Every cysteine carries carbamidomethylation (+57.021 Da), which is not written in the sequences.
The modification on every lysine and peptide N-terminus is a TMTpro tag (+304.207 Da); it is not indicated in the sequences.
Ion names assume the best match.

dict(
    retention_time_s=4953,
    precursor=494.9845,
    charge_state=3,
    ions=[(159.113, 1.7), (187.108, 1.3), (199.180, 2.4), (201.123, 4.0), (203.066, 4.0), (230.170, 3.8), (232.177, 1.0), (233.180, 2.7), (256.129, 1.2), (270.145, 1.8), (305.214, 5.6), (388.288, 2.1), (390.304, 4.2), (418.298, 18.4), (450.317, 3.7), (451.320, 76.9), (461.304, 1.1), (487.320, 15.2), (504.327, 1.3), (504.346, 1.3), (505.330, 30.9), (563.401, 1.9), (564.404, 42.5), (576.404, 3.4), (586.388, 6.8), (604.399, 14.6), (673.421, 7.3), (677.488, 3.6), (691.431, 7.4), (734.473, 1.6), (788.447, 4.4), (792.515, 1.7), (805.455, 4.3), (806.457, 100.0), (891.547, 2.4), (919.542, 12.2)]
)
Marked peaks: 159.113 int(SV-CO) | 187.108 int(SV) | 203.066 int(SD) | 305.214 whole tag | 390.304 a1 | 418.298 b1 | 451.320 y1 | 487.320 b2-H2O | 505.330 b2 | 564.404 y2 | 576.404 a3 | 586.388 b3-H2O | 604.399 b3 | 673.421 b4-H2O | 677.488 y3 | 691.431 b4 | 788.447 b5-H2O | 792.515 y4 | 806.457 b5 | 891.547 a6 | 919.542 b6
Best hit: ISVSDLLK, confident
Theoretical neutral mass: 1481.9314 Da | Share of listed intensity explained: 91% | Bonds covered: 7 of 7 | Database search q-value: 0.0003

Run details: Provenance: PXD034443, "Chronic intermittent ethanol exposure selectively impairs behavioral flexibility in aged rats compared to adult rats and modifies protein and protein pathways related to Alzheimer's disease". The sample analysed here came from Rattus norvegicus. Experimental condition: material: hippocampus; time: aged (70 weeks old at start); tmt mix: ethanol gavage and water gavage rats; fraction: 15. The protease here was trypsin. The mass spectrometer used for acquisition was Q Exactive HF.